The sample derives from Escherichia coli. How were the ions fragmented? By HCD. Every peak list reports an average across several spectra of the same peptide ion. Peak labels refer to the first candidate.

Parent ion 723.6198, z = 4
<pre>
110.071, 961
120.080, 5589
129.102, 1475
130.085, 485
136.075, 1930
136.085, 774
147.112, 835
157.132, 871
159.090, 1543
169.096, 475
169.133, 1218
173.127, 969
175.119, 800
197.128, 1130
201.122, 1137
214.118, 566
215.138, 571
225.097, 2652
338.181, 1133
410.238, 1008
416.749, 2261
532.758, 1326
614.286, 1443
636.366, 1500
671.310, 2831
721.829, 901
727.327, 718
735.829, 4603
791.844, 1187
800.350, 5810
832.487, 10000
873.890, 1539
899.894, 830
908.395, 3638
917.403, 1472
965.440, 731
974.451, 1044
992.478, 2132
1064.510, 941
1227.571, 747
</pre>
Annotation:
immonium H: 110.071
immonium F: 120.080
y1-H2O: 129.102
y1-NH3: 130.085
immonium Y: 136.075
y1: 147.112
internal PV-CO: 169.133
internal SL-CO: 173.127
internal PV: 197.128
internal SL: 201.122
internal VN: 214.118
b2: 225.097
b3: 338.181
internal PVVN: 410.238
y7++: 416.749
b10++: 532.758
b11++: 614.286
y5: 636.366
b12++: 671.310
b13-NH3++: 727.327
b13++: 735.829
b14-NH3++: 791.844
b14++: 800.350
y7: 832.487
b15++: 873.890
b16-H2O++: 908.395
b16++: 917.403
b17-NH3++: 965.440
b10: 1064.510
b11: 1227.571
Best match: SHLGRPTEGEYNEEFSLLPVVNYLK
Certainty: very strong, 99%
Modified residues: none
Theoretical neutral mass: 2890.4501 Da
Intensity explained: 86%
Backbone bonds with an ion: 12 of 24